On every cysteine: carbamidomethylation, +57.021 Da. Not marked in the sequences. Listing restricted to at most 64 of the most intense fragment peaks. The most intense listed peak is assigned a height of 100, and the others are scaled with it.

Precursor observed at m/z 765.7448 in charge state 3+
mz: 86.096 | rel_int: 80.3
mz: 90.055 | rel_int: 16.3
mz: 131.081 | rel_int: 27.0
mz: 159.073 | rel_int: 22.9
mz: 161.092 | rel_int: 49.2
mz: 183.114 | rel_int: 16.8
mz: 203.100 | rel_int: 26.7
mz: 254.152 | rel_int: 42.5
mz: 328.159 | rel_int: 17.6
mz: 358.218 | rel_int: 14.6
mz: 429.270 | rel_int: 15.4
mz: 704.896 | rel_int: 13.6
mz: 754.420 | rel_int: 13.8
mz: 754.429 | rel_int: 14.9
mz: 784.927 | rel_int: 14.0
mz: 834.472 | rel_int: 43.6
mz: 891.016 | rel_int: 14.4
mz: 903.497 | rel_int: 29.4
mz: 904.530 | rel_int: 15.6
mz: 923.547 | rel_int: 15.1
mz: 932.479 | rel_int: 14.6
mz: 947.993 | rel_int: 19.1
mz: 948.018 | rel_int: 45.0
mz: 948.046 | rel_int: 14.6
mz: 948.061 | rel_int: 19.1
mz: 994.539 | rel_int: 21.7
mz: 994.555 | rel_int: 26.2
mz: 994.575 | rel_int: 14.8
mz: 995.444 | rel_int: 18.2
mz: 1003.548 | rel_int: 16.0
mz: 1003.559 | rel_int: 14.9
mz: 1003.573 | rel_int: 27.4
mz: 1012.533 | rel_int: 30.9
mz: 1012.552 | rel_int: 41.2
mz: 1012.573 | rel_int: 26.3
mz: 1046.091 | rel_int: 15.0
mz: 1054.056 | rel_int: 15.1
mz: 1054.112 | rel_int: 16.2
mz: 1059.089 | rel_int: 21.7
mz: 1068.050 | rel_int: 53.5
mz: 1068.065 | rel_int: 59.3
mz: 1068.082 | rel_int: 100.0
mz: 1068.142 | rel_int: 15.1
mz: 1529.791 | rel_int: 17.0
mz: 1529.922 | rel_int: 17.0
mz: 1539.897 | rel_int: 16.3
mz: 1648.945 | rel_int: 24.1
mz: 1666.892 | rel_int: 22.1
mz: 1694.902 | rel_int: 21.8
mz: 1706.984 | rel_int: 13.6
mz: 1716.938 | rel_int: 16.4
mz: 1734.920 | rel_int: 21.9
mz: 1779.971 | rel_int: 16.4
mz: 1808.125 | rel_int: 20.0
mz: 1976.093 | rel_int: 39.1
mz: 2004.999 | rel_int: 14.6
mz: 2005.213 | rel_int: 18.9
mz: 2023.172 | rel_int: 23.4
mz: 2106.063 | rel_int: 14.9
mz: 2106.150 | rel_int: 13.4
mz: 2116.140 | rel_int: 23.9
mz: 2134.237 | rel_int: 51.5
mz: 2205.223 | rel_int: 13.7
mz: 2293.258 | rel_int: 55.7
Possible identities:
#1 ASLENLVAAAREIRAELPTEAA, 90%
Calculated monoisotopic mass: 2294.2230 Da | Bonds covered: 9 of 21 | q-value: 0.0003 | From protein: 5-methyltetrahydropteroyltriglutamate--homocysteine methyltransferase (metE, A0ABN8VG45) | Location: 753-774 | Precursor neutral mass: 2294.213 Da
Explained peaks: 1068.08 b20++ | 86.10 immonium L/I | 161.09 y2+ | 948.02 y18++ | 834.47 y16++ | 254.15 b3-H2O+ | 1012.53 y19++ | 131.08 a2+ | 994.56 b19-H2O++ | 1694.90 b16+ | 1059.09 b20-H2O++ | 90.06 y1+ | 1003.55 y19-H2O++ | 1003.56 b19++ | 891.02 y17++ | 784.93 y15++

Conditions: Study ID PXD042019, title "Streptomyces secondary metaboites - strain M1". The sample was obtained from Streptomyces globisporus. Recorded for this sample: strain: M1 (rhizosphere isolate); material: mycelium (intracellular proteins); time: 3 days; extract: tryptic/Lys-C peptides of TCA-precipitated protein. Peptides were produced with trypsin as the protease. The measurements were made on TripleTOF 5600.